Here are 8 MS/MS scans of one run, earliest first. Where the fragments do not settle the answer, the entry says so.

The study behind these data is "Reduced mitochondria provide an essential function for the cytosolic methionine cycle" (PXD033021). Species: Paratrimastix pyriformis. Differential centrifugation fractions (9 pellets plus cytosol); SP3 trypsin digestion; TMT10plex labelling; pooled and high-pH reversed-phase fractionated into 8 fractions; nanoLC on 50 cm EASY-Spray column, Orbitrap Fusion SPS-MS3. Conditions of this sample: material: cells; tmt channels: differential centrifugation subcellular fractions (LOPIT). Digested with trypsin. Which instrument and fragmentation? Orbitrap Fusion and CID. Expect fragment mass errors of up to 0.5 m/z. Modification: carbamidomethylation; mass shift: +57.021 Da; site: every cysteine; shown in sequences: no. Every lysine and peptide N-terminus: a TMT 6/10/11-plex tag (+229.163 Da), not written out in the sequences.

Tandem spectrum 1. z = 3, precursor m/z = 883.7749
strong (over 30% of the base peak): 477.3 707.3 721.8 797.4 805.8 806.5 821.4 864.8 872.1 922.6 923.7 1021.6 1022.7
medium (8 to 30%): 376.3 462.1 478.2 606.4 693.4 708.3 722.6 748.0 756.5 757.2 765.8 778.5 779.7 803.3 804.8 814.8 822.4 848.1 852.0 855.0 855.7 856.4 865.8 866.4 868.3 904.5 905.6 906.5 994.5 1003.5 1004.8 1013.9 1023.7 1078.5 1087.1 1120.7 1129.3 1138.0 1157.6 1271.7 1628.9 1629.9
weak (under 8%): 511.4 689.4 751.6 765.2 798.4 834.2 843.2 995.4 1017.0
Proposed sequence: TMSGTASEYNNGSVVTNTETK
How sure: 99%
Next best: none
Molecular formula: C104[13C]8H183N27[15N]2O42S; Bond coverage: 12 of 20; Precursor neutral mass: 2648.303 Da
Assignments:
376.3,y1
462.1,b2 or y6^2+
477.3,y2
478.2,y2 iso1
511.4,y7^2+
606.4,y3 or b4
693.4,b11^2+
707.3,y4 or b5
721.8,b12^2+
756.5,b13-H2O^2+
765.8,b13^2+
778.5,b6
779.7,b6 iso1
805.8,b14-H2O^2+
814.8,b14^2+
821.4,y5
822.4,y5 iso1
855.7,b15-H2O^2+
864.8,b15^2+
904.5,y6-H2O
905.6,y6-H2O iso1
922.6,y6
923.7,y6 iso1
994.5,b8
995.4,b8 iso1
1003.5,y7-H2O
1021.6,y7
1022.7,y17^2+ or b18^2+
1087.1,b19^2+
1120.7,y8
1138.0,b20^2+
1157.6,b9
1271.7,b10
1628.9,b14
1629.9,b14 iso1

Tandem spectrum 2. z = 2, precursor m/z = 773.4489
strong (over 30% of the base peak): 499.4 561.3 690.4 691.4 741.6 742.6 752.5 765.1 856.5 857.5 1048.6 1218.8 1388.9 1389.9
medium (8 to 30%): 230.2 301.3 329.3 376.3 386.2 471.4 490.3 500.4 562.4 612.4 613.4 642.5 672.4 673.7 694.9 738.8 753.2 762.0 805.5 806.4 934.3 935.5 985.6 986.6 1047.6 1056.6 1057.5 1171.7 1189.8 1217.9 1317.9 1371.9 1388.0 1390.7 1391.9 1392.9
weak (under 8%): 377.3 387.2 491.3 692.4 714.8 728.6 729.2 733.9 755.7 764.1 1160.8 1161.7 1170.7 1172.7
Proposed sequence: VGILEDQ(deam)ANK
How sure: 98%
Next best: none
Molecular formula: C62[13C]8H118N14[15N]2O22; Bond coverage: 9 of 9; Precursor neutral mass: 1544.883 Da
Assignments:
301.3,a1
329.3,b1
376.3,y1
386.2,b2
387.2,b2 iso1
471.4,a3
490.3,y2
499.4,b3
500.4,b3 iso1
561.3,y3
562.4,y3 iso1
612.4,b4
672.4,y4-H2O
690.4,y4
691.4,y4 iso1
741.6,b5
805.5,y5
856.5,b6
985.6,b7
1047.6,y7
1056.6,b8
1160.8,y8
1170.7,b9

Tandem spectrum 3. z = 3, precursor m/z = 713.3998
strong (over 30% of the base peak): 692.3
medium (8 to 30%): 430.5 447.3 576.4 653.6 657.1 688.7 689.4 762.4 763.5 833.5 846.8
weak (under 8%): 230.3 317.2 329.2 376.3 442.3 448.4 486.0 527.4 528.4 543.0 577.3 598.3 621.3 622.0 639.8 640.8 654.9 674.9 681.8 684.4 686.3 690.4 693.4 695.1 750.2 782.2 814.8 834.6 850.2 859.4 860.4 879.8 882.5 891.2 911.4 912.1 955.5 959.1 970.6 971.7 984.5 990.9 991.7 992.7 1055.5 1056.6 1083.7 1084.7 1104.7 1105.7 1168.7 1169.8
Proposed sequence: SPIANM(ox)PVIHAWEAK
How sure: 99%
Next best: none
Molecular formula: C92[13C]8H158N22[15N]2O25S; Bond coverage: 11 of 14; Precursor neutral mass: 2137.178 Da
Assignments:
317.2,b1
376.3,y1
430.5,b6^2+
447.3,y2
448.4,y2 iso1
527.4,b3
528.4,b8^2+
576.4,y3
577.3,y3 iso1
598.3,b4
653.6,b10^2+
688.7,b11^2+
762.4,y4
763.5,y4 iso1
782.2,b12^2+
833.5,y5
834.6,y5 iso1
846.8,b13^2+
859.4,b6
860.4,b6 iso1
911.4,y14^2+
970.6,y6
971.7,y6 iso1
1055.5,b8
1056.6,b8 iso1
1083.7,y7
1084.7,y7 iso1
1168.7,b9

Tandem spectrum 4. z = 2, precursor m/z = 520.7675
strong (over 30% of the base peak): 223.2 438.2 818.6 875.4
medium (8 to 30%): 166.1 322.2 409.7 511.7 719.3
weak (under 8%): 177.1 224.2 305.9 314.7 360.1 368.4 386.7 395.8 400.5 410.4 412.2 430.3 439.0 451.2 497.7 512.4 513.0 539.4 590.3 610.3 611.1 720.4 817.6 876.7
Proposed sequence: TVCEVGF
How sure: 99%
Next best: none
Molecular formula: C43[13C]4H74N9[15N]O14S; Bond coverage: 5 of 6; Precursor neutral mass: 1039.520 Da
Assignments:
166.1,y1
223.2,y2
322.2,y3
430.3,b2
511.7,prec-H2O^2+
590.3,b3
611.1,y5
719.3,b4
720.4,b4 iso1
818.6,b5
875.4,b6

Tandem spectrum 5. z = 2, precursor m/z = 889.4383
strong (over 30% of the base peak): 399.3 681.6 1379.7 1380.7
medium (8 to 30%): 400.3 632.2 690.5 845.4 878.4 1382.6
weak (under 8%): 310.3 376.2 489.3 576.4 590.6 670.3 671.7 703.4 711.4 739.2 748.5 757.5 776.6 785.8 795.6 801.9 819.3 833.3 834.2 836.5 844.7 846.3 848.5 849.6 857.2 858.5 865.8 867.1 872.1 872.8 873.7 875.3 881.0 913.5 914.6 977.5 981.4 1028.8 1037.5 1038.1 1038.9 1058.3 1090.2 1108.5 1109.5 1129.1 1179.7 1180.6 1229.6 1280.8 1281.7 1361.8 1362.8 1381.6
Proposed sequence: NQ(deam)CGEASMATVPIVA
How sure: 45%
Next best: N(deam)QCGEASMATVPIVA, 40%; other, 15%
Precursor neutral mass: 1776.862 Da
Assignments, taking the likeliest candidate:
399.3,y4
400.3,y4 iso1
690.5,b4
977.5,b7
1108.5,b8
1179.7,b9
1180.6,b9 iso1
1361.8,b11-H2O
1379.7,b11

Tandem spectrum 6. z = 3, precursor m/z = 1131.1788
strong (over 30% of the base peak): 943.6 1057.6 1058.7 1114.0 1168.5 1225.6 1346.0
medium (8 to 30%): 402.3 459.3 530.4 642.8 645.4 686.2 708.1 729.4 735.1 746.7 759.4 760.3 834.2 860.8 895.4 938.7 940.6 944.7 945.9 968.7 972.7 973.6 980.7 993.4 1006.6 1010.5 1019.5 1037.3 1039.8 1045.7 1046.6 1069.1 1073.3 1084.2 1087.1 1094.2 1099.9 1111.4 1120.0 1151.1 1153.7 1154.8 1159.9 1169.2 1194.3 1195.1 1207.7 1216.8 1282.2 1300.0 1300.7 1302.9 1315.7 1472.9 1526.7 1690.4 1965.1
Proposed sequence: DVGDITLNPCGTMTGDSQFCSFNDAGVQR
How sure: 99%
Next best: none
Molecular formula: C137[13C]4H220N39[15N]O51S3; Bond coverage: 12 of 28; Precursor neutral mass: 3390.515 Da
Assignments:
402.3,y3
459.3,y4
530.4,y5
645.4,y6
729.4,b5
759.4,y7
943.6,b7
944.7,b7 iso1
993.4,y9
1039.8,y19^2+
1046.6,b18^2+
1057.6,b8
1168.5,y21^2+
1300.7,y11
1472.9,b12

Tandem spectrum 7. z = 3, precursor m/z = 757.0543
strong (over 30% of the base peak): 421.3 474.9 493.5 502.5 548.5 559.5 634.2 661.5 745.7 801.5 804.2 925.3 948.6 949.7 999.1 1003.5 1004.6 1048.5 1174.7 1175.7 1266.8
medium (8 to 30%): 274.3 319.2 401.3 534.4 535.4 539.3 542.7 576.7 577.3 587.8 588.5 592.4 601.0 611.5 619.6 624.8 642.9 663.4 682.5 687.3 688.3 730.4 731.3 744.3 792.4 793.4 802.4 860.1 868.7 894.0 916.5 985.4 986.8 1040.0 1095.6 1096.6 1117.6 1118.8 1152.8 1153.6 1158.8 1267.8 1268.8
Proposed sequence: VGSDVGGFFGNPNEELFVR
How sure: 99%
Next best: none
Molecular formula: C100[13C]4H154N25[15N]O31; Bond coverage: 12 of 18; Precursor neutral mass: 2268.141 Da
Assignments:
274.3,y2
421.3,y3
502.5,y8^2+
534.4,y4
548.5,b9^2+
559.5,y9^2+
576.7,b10^2+
587.8,y10^2+
634.2,b11^2+
661.5,y11^2+
663.4,y5
682.5,b12^2+
687.3,b5
688.3,b5 iso1
730.4,b13-H2O^2+
744.3,b6
801.5,b7
802.4,b7 iso1
804.2,b14^2+
868.7,b15^2+
925.3,b16^2+
948.6,b8
949.7,b8 iso1
1003.5,y8
1095.6,b9
1117.6,y9
1118.8,y9 iso1
1152.8,b10
1153.6,b10 iso1
1174.7,y10
1175.7,y10 iso1
1266.8,b11
1267.8,b11 iso1

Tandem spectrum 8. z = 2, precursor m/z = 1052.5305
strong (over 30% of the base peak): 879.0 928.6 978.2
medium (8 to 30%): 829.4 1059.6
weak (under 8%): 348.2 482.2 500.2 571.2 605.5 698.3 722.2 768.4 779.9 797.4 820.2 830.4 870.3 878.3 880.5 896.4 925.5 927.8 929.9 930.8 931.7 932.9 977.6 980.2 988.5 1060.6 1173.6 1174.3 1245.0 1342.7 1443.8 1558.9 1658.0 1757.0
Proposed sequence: LFDYYGAPDATDVVVVM
How sure: 90%
Next best: none
Molecular formula: C95[13C]4H147N18[15N]O29S; Bond coverage: 10 of 16; Precursor neutral mass: 2103.046 Da
Assignments:
348.2,y3
605.5,b3
768.4,b4
931.7,b5
988.5,b6
1059.6,b7
1060.6,b7 iso1
1342.7,b10
1443.8,b11
1558.9,b12
1658.0,b13
1757.0,b14